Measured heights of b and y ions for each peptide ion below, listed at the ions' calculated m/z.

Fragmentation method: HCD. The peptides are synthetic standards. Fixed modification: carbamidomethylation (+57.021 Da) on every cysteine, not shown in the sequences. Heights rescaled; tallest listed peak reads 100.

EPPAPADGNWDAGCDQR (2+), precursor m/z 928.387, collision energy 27
    1629.6710 [13.3] <y(15)>
    1532.6183 [4.9] <y(14)>
    1461.5812 [46.7] <y(13)>
    1364.5284 [4.9] <y(12)>
    1293.4913 [16.4] <y(11)>
    1178.4644 [19.1] <y(10)>
    1121.4429 [4.1] <y(9)>
    1007.4000 [11.1] <y(8)>
    863.8655 [25.0] <y(16) 2+>
    821.3206 [16.6] <y(7)>
    815.3392 [24.2] <y(15) 2+>
    766.8128 [2.8] <y(14) 2+>
    731.2943 [100.0] <y(13) 2+>
    706.2937 [17.1] <y(6)>
    682.7678 [0.7] <y(12) 2+>
    635.2566 [14.0] <y(5)>
    578.2351 [2.6] <y(4)>
    492.2453 [0.7] <b(5)>
    418.2045 [2.7] <y(3)>
    395.1925 [4.8] <b(4)>
    324.1554 [2.1] <b(3)>
    303.1775 [17.9] <y(2)>
    227.1026 [3.2] <b(2)>
    175.1190 [2.6] <y(1)>

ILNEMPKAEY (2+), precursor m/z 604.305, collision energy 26
    1094.5187 [20.4] <y(9)>
    1026.5288 [15.2] <b(9)>
    981.4346 [100.0] <y(8)>
    897.4863 [4.8] <b(8)>
    867.3917 [20.7] <y(7)>
    826.4492 [1.2] <b(7)>
    738.3491 [35.3] <y(6)>
    607.3086 [95.7] <y(5)>
    601.3014 [7.4] <b(5)>
    547.7630 [10.4] <y(9) 2+>
    513.7681 [5.5] <b(9) 2+>
    510.2558 [4.5] <y(4)>
    491.2209 [7.9] <y(8) 2+>
    470.2609 [12.4] <b(4)>
    382.1609 [1.0] <y(3)>
    341.2183 [13.2] <b(3)>
    311.1237 [1.5] <y(2)>
    227.1754 [46.5] <b(2)>
    182.0812 [29.1] <y(1)>

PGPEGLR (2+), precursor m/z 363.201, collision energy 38
    628.3413 [100.0] <y(6)>
    571.3198 [35.4] <y(5)>
    474.2671 [44.3] <y(4)>
    345.2245 [54.0] <y(3)>
    288.2030 [4.3] <y(2)>
    286.1635 [18.3] <y(5) 2+>
    175.1190 [54.7] <y(1)>
    155.0815 [36.1] <b(2)>

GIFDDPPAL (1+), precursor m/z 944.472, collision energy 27
    813.3777 [10.2] <b(8)>
    774.3668 [2.2] <y(7)>
    742.3406 [1.8] <b(7)>
    645.2878 [7.1] <b(6)>
    548.2351 [1.6] <b(5)>
    512.2715 [5.3] <y(5)>
    433.2082 [1.2] <b(4)>
    397.2445 [100.0] <y(4)>
    318.1812 [0.9] <b(3)>
    300.1918 [5.8] <y(3)>
    203.1390 [0.4] <y(2)>
    171.1128 [0.4] <b(2)>

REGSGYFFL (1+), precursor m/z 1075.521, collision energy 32
    944.4261 [100.0] <b(8)>
    797.3577 [60.4] <b(7)>
    650.2892 [33.3] <b(6)>
    487.2259 [25.0] <b(5)>
    430.2045 [24.1] <b(4)>
    286.1510 [74.5] <b(2)>